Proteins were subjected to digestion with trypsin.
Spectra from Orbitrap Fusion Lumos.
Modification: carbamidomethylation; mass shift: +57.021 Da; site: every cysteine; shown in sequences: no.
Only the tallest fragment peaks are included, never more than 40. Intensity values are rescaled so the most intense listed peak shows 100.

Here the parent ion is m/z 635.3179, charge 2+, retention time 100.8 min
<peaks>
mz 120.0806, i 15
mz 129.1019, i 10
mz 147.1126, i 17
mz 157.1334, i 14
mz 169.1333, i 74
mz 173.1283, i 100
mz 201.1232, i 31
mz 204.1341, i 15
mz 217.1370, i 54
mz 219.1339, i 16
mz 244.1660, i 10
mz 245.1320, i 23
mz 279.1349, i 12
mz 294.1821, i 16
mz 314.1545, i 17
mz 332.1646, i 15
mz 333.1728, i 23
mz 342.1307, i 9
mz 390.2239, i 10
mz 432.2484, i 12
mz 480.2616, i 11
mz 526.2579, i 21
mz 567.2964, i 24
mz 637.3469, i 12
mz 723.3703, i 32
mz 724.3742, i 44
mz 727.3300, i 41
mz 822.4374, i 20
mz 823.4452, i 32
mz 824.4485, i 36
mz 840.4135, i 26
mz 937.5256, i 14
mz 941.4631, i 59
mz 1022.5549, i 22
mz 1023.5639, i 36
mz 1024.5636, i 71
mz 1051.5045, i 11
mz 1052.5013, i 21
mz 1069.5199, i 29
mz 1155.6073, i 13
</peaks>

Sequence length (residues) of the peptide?
Residues: 10.

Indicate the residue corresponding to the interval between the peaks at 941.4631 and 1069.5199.
Spacing 128.0568 -> glutamine (Q), residue mass 128.0586.

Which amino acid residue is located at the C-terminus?
It is lysine (K).

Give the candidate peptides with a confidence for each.
SLQTICSWFK
Confidence: high, 99%
Lower-ranked matches: none close

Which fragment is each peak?
120.0806 (Imm-F), 129.1019 (y1-18), 147.1126 (y1), 173.1283 (a2), 201.1232 (b2), 294.1821 (y2), 480.2616 (y3), 526.2579 (y8-18^2), 567.2964 (y4), 727.3300 (y5), 840.4135 (y6), 941.4631 (y7), 1051.5045 (y8-18), 1052.5013 (y8-17), 1069.5199 (y8)
Likely also present: LMSLVSGFVEGK [z=2] - 204.1341 (y2), 245.1320 (b2), 332.1646 (b3), 432.2484 (y4), 723.3703 (y7), 822.4374 (y8), 1022.5549 (y10)